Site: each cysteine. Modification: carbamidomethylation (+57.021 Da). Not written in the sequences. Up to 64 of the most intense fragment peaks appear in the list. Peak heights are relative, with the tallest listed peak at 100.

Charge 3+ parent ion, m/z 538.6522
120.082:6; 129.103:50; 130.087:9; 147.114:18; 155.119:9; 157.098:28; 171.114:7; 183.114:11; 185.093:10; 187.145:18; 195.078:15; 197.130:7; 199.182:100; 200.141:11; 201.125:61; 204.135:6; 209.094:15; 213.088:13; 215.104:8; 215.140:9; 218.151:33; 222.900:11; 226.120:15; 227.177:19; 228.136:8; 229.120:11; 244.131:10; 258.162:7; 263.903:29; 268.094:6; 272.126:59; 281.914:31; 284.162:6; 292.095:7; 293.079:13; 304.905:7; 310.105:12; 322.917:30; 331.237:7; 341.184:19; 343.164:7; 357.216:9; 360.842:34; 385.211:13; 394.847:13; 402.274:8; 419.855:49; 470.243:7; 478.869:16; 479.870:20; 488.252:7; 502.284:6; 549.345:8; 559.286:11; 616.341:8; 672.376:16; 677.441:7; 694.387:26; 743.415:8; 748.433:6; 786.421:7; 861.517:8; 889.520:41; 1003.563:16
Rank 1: IIGVDINPDKFAIAK
Estimated confidence: high, 99%
Modifications: none
Formula: C75H124N18O21
Theoretical neutral mass: 1612.9188 Da
Error: +9.9 ppm
Bond coverage: 10 of 14
Order not shown by the fragments: G3-V4, D5-I6, P8-D9
Peak identities: 120.082 (immonium F), 129.103 (y(1)-H2O+), 130.087 (y(1)-NH3+), 147.114 (y(1)+), 199.182 (a(2)+), 200.141 (y(2)-H2O+), 201.125 (y(2)-NH3+), 218.151 (y(2)+), 227.177 (b(2)+), 272.126 (internal GVD), 331.237 (y(3)+), 341.184 (internal PDK), 343.164 (internal DIN), 385.211 (internal IGVD), 402.274 (y(4)+), 488.252 (internal PDKF), 502.284 (y(9)++), 549.345 (y(5)+), 616.341 (y(11)++), 672.376 (internal PDKFAI), 677.441 (y(6)+), 694.387 (y(13)++), 889.520 (y(8)+), 1003.563 (y(9)+)

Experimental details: The sample was taken from Mytilus galloprovincialis. Recorded for this sample: material: digestive gland. The peptides come from proteins digested with trypsin. The instrument was LTQ Orbitrap Velos.